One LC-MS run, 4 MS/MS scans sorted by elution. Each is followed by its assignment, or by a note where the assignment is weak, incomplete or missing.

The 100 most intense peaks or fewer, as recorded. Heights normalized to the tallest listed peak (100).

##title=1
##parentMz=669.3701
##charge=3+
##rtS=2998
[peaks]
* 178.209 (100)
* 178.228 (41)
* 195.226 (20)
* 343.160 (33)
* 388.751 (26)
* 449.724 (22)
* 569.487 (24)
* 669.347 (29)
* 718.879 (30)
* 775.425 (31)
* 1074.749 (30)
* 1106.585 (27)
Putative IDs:
#1 VDQIIMAKPAGGPK(+114.04)PPSGK via the M+1 peak (45%)
#2 VDQIIMAKPAGGPKPPSGK(+114.04) via the M+1 peak (10%)
Ion assignments under the best match: b(3) 343.160; y(14)(2+) 718.879; y(15)(2+) 775.425; y(11) 1106.585

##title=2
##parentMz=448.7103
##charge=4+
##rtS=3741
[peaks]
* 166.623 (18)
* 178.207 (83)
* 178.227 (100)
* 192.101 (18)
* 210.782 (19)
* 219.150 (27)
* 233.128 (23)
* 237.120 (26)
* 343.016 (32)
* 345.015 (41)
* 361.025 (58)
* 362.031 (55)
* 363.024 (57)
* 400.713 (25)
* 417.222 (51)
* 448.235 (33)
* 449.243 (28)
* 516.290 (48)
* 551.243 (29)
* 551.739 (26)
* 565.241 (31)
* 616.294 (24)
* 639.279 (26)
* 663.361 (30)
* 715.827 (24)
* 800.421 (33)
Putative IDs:
#1 PYTC(+57.02)FHWHFVNQR (90%)
Modifications: carbamidomethylation on C4
Chemical formula: C84H110N24O19S
Calculated mass: 1790.8100 Da
Matched intensity: 27%
Organism: Homo sapiens
Ion assignments: a(2) 233.128; y(6)(2+) 400.713; y(3) 417.222; y(4) 516.290; b(8)(2+) 565.241; y(5) 663.361; y(10)(2+) 715.827; y(6) 800.421

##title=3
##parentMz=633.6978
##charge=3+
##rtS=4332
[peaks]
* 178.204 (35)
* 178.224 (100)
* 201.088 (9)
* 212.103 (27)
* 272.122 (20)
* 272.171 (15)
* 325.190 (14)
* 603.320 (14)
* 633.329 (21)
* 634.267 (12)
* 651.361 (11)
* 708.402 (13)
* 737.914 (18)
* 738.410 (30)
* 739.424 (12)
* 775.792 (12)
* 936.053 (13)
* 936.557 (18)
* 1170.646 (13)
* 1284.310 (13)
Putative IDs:
#1 AEALVLMGTK(+114.04)ANLVTPR via the M+1 peak (50%)
Ion assignments: b(2) 201.088; b(3) 272.122; y(2) 272.171; y(11)(2+) 651.361; y(10) 1170.646

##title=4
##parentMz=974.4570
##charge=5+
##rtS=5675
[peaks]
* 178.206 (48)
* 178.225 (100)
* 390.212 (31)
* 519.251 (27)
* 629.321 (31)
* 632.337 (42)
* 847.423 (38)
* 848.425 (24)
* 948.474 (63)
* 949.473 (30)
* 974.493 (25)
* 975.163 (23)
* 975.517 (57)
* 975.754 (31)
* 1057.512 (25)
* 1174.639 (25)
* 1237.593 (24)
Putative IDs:
#1 TDGK(+114.04)IVQYEC(+57.02)EGDTC(+57.02)QEEK(+114.04)IDALQLEYSYLLTSQLESQR (40%)
Ion assignments: y(3) 390.212; y(4) 519.251; b(5) 629.321; y(5) 632.337; y(7) 847.423; y(7) iso1 848.425; y(8) 948.474; y(8) iso1 949.473; y(10) 1174.639

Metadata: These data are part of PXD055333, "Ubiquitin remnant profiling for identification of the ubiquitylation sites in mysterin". Taxon: Homo sapiens. Experimental condition: strain: HEK293T; material: cells; extract: K-ε-GG ubiquitin remnant peptide enrichment. Proteins were digested with trypsin. The mass spectrometer used was Orbitrap Fusion Lumos, with HCD as the fragmentation method.